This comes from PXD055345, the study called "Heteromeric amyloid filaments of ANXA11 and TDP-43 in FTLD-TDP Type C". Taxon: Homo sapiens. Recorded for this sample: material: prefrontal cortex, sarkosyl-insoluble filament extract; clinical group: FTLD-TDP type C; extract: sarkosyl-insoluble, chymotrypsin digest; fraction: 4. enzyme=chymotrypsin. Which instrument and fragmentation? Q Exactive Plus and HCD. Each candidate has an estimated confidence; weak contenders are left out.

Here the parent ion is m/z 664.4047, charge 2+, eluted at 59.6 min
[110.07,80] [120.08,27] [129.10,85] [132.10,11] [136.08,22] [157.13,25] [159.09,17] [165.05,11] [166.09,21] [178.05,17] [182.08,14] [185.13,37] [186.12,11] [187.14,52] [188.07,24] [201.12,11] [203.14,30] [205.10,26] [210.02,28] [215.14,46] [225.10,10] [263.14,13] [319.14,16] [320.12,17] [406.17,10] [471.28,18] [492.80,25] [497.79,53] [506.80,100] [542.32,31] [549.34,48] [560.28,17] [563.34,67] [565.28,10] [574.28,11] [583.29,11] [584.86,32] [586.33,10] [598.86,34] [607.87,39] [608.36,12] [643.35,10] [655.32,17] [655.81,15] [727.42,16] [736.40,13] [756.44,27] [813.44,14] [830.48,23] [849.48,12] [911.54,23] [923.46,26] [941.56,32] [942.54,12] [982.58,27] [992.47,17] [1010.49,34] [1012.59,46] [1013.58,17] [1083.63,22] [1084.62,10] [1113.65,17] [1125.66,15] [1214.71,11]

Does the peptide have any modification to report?
No, nothing to report.

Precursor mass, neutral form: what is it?
Taking the proton mass 1.00728 off the m/z and then multiplying by 2 gives 1326.795 Da.

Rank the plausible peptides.
ITGASRGIGKAIAL
How sure: 99%

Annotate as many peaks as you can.
132.10: y1
185.13: y2-H2O
187.14: a2
203.14: y2
215.14: b2
471.28: b10^2+
497.79: b11-H2O^2+
506.80: b11^2+
563.34: b12^2+
586.33: b6
598.86: b13^2+
607.87: y13^2+
643.35: b7
756.44: b8
941.56: b10
1012.59: b11
1125.66: b12
1214.71: y13

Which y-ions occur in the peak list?
y1, y2 and y13.

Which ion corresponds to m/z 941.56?
The ion at m/z 941.56 is b10, corresponding to the first 10 residues (ITGASRGIGK), charge 1+.